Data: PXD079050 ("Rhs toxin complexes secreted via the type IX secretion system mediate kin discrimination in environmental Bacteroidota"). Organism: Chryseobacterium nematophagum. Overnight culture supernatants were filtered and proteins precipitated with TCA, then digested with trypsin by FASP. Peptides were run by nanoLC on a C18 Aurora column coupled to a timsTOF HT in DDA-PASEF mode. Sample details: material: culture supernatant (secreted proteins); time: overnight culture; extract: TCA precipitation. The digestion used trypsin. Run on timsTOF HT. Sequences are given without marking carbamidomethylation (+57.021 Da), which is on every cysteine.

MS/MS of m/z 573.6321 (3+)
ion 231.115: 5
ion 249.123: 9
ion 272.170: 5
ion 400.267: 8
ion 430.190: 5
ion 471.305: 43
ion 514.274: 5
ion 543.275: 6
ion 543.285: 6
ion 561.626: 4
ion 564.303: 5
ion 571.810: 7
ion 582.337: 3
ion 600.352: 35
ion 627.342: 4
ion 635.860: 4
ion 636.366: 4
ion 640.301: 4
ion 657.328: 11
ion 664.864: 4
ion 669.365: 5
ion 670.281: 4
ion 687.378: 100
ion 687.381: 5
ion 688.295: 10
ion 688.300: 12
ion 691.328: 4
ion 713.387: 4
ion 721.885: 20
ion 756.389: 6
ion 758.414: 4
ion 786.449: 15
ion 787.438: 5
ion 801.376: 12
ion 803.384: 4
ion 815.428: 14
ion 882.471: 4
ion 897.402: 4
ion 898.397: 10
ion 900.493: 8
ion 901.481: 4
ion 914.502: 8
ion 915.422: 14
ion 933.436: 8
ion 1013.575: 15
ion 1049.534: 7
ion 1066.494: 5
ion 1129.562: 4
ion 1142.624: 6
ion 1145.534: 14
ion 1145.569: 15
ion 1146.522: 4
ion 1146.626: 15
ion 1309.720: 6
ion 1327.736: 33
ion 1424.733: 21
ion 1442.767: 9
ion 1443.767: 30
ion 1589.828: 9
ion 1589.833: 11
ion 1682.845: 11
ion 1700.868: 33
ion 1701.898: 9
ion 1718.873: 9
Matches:
1. EFN[+0.9840]GKELNVSEAKPR (highly likely)
PTMs: deamidation on N3
Molecular formula: C74H119N21O26
Theoretical neutral mass: 1717.8635 Da
Precursor mass error: +6.4 ppm
Share of listed intensity explained: 56%
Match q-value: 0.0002
Source protein: RNA-binding protein (D1631_10345, A0A3M7TI25)
Protein positions: 65-79
Species: Chryseobacterium nematophagum
Residues whose order the peaks leave open: P14-R15
What each peak is:
ion 231.115: 5 (?)
ion 249.123: 9 (a2)
ion 272.170: 5 (y2)
ion 400.267: 8 (y3)
ion 430.190: 5 (?)
ion 471.305: 43 (y4)
ion 514.274: 5 (?)
ion 543.275: 6 (?)
ion 543.285: 6 (?)
ion 561.626: 4 (?)
ion 564.303: 5 (?)
ion 571.810: 7 (y10++)
ion 582.337: 3 (y5-H2O)
ion 600.352: 35 (y5)
ion 627.342: 4 (y11-NH3++)
ion 635.860: 4 (y11++)
ion 636.366: 4 (y11++ isotope)
ion 640.301: 4 (?)
ion 657.328: 11 (?)
ion 664.864: 4 (?)
ion 669.365: 5 (y6-H2O)
ion 670.281: 4 (?)
ion 687.378: 100 (y6)
ion 687.381: 5 (?)
ion 688.295: 10 (b6-H2O)
ion 688.300: 12 (?)
ion 691.328: 4 (?)
ion 713.387: 4 (?)
ion 721.885: 20 (y13++)
ion 756.389: 6 (?)
ion 758.414: 4 (?)
ion 786.449: 15 (y7)
ion 787.438: 5 (?)
ion 801.376: 12 (b7-H2O)
ion 803.384: 4 (?)
ion 815.428: 14 (?)
ion 882.471: 4 (y8-H2O)
ion 897.402: 4 (?)
ion 898.397: 10 (?)
ion 900.493: 8 (y8)
ion 901.481: 4 (?)
ion 914.502: 8 (?)
ion 915.422: 14 (b8-H2O)
ion 933.436: 8 (b8)
ion 1013.575: 15 (y9)
ion 1049.534: 7 (?)
ion 1066.494: 5 (?)
ion 1129.562: 4 (?)
ion 1142.624: 6 (y10)
ion 1145.534: 14 (?)
ion 1145.569: 15 (?)
ion 1146.522: 4 (?)
ion 1146.626: 15 (?)
ion 1309.720: 6 (y12-H2O)
ion 1327.736: 33 (y12)
ion 1424.733: 21 (?)
ion 1442.767: 9 (y13)
ion 1443.767: 30 (?)
ion 1589.828: 9 (y14)
ion 1589.833: 11 (?)
ion 1682.845: 11 (?)
ion 1700.868: 33 (?)
ion 1701.898: 9 (?)
ion 1718.873: 9 (prec)